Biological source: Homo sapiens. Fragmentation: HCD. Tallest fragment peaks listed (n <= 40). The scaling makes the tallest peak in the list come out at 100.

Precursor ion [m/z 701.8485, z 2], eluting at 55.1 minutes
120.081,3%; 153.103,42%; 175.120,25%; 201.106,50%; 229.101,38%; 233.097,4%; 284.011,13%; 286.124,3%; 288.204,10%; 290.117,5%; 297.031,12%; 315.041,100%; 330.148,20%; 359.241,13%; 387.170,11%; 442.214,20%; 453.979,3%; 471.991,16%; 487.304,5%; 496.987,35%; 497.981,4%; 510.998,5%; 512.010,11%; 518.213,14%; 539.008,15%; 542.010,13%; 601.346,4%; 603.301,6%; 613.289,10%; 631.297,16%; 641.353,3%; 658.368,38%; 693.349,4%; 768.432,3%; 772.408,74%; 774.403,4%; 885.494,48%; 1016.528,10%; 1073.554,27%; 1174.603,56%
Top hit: PMTGMINGNQAIR 90%
Mods: none; Formula: C57H99N19O18S2; Monoisotopic mass: 1401.6857 Da; Precursor mass error: -2.3 ppm; Matched intensity: 61%; Bond coverage: 11 of 12; Taxon: Homo sapiens; Precursor neutral mass: 1401.682 Da
Labelled peaks:
120.081,3% none; 153.103,42% none; 175.120,25% y1; 201.106,50% a2; 229.101,38% b2; 233.097,4% int(MT); 284.011,13% none; 286.124,3% none; 288.204,10% y2; 290.117,5% int(MTG); 297.031,12% none; 315.041,100% none; 330.148,20% b3; 359.241,13% y3; 387.170,11% b4; 442.214,20% none; 453.979,3% none; 471.991,16% none; 487.304,5% y4; 496.987,35% none; 497.981,4% none; 510.998,5% none; 512.010,11% none; 518.213,14% b5; 539.008,15% none; 542.010,13% none; 601.346,4% y5; 603.301,6% a6; 613.289,10% b6-H2O; 631.297,16% b6; 641.353,3% none; 658.368,38% y6; 693.349,4% none; 768.432,3% none; 772.408,74% y7; 774.403,4% none; 885.494,48% y8; 1016.528,10% y9; 1073.554,27% y10; 1174.603,56% y11